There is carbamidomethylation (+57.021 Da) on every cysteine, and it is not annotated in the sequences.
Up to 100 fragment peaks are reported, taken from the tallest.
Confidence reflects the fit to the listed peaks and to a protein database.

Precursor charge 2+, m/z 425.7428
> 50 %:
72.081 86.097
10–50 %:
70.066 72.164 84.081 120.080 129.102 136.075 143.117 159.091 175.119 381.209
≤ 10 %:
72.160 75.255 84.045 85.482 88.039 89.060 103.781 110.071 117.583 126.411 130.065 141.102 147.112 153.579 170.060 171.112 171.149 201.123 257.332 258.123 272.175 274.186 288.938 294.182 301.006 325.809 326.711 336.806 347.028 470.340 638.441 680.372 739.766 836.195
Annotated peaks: 147.112 (y1+); 294.182 (y2+); 381.209 (y3+); 680.372 (y5+); 171.112 (b2+); 129.102 (y1-H2O+); 143.117 (a2+); 201.123 (internal LS); 258.123 (internal AW); 72.081 (imm(V)); 84.081 (imm(K-NH3)); 86.097 (imm(L/I)); 120.080 (imm(F)); 159.091 (imm(W))
Call: VAWLSFK
Estimated confidence: 85%
Molecular formula: C43H63N9O9
Precursor error: -4.5 ppm
Share of listed intensity explained: 57%
Bond coverage: 4 of 6
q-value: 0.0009
Source protein: TniQ domain-containing protein (NITMOv2_0117, A0A0K2G7H6)
Residues: 291-297
Protein's organism: Nitrospira moscoviensis

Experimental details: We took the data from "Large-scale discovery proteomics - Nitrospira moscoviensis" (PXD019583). Sample source (organism): Nitrospira moscoviensis. Conditions of this sample: run type: fraction series; strain: M-1; genome: NZ_CP011801.1; material: cells; medium: NOB mineral salts medium with nitrite; setting: membrane bioreactor, steady state; extract: soluble protein fraction, high pH reversed-phase fractionated; fraction: high pH fraction 6. The protein sample was treated with trypsin for digestion. The mass spectrometer used for acquisition was Q Exactive.